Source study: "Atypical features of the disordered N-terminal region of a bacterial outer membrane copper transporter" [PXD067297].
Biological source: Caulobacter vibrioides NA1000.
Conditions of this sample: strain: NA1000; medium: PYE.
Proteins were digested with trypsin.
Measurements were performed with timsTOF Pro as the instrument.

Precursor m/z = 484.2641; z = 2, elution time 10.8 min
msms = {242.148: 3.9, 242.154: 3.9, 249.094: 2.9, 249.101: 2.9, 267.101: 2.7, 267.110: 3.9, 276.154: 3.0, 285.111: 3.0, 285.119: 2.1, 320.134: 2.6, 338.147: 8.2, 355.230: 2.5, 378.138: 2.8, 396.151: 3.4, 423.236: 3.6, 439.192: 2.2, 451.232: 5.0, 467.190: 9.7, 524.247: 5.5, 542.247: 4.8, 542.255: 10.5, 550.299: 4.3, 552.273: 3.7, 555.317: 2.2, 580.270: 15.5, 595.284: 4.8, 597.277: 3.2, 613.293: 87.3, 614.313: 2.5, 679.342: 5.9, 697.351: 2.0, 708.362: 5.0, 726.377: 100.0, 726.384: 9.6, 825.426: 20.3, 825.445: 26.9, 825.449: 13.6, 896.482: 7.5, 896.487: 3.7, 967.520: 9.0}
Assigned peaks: 276.154 y2 +EK; 542.255 y4 +EH; 613.293 y5 +A; 726.377 y6 +L; 825.445 y7 +V; 896.482 y8 +A; 242.148 b3 +AAV; 355.230 b4 +L; 555.317 b6 +AE; 524.247 y4-H2O; 595.284 y5-H2O; 708.362 y6-H2O; 967.520 parent; 267.110 int(EH); 320.134 int(AEH-H2O); 338.147 int(AEH); 378.138 int(EHE-H2O); 396.151 int(EHE); 451.232 int(LAEH); 467.190 int(AEHE)
Best candidate: AAVLAEHEK, firm
Modifications: none | Monoisotopic mass: 966.5134 Da | Bonds covered: 7 of 8 | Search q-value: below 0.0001 | Taxon: Caulobacter vibrioides | Residues whose order the peaks leave open: E8-K9